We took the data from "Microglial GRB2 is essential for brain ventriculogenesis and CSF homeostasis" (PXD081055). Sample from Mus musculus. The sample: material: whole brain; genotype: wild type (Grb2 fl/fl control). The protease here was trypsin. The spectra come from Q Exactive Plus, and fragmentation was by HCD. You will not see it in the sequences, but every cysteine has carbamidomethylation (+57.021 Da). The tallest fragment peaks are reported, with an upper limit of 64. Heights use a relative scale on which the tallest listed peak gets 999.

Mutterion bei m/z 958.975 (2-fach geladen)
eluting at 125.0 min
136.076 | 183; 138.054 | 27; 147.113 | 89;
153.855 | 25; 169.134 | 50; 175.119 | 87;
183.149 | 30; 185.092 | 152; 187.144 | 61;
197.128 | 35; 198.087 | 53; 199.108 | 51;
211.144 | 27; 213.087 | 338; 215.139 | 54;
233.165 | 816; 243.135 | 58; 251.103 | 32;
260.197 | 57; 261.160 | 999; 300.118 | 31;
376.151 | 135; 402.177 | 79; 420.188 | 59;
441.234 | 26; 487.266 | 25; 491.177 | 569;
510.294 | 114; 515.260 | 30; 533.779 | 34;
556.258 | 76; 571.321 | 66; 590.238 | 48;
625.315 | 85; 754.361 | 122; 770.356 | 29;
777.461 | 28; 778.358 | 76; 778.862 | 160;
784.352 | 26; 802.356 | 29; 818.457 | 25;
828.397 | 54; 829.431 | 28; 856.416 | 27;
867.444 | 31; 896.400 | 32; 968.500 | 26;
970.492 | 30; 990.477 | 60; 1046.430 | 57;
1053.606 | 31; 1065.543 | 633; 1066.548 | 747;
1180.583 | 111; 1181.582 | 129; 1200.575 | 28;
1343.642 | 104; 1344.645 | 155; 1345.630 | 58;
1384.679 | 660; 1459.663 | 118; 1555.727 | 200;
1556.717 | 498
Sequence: GFNTLPSTEISMYTLSR, probability 90%
Calculated monoisotopic mass: 1915.9350 Da
Explained intensity: 13%
Annotated peaks:
136.076 | 183 "Imm-Y"; 138.054 | 27 "unknown"; 147.113 | 89 "unknown";
153.855 | 25 "unknown"; 169.134 | 50 "unknown"; 175.119 | 87 "y1";
183.149 | 30 "unknown"; 185.092 | 152 "unknown"; 187.144 | 61 "unknown";
197.128 | 35 "unknown"; 198.087 | 53 "unknown"; 199.108 | 51 "unknown";
211.144 | 27 "unknown"; 213.087 | 338 "unknown"; 215.139 | 54 "unknown";
233.165 | 816 "unknown"; 243.135 | 58 "unknown"; 251.103 | 32 "unknown";
260.197 | 57 "unknown"; 261.160 | 999 "unknown"; 300.118 | 31 "unknown";
376.151 | 135 "unknown"; 402.177 | 79 "b4-H2O"; 420.188 | 59 "b4";
441.234 | 26 "unknown"; 487.266 | 25 "unknown"; 491.177 | 569 "unknown";
510.294 | 114 "unknown"; 515.260 | 30 "b5-H2O"; 533.779 | 34 "unknown";
556.258 | 76 "unknown"; 571.321 | 66 "unknown"; 590.238 | 48 "unknown";
625.315 | 85 "unknown"; 754.361 | 122 "unknown"; 770.356 | 29 "unknown";
777.461 | 28 "unknown"; 778.358 | 76 "unknown"; 778.862 | 160 "unknown";
784.352 | 26 "unknown"; 802.356 | 29 "unknown"; 818.457 | 25 "unknown";
828.397 | 54 "unknown"; 829.431 | 28 "unknown"; 856.416 | 27 "unknown";
867.444 | 31 "unknown"; 896.400 | 32 "unknown"; 968.500 | 26 "unknown";
970.492 | 30 "y8"; 990.477 | 60 "unknown"; 1046.430 | 57 "unknown";
1053.606 | 31 "unknown"; 1065.543 | 633 "unknown"; 1066.548 | 747 "unknown";
1180.583 | 111 "unknown"; 1181.582 | 129 "unknown"; 1200.575 | 28 "unknown";
1343.642 | 104 "unknown"; 1344.645 | 155 "unknown"; 1345.630 | 58 "unknown";
1384.679 | 660 "y12"; 1459.663 | 118 "unknown"; 1555.727 | 200 "unknown";
1556.717 | 498 "unknown"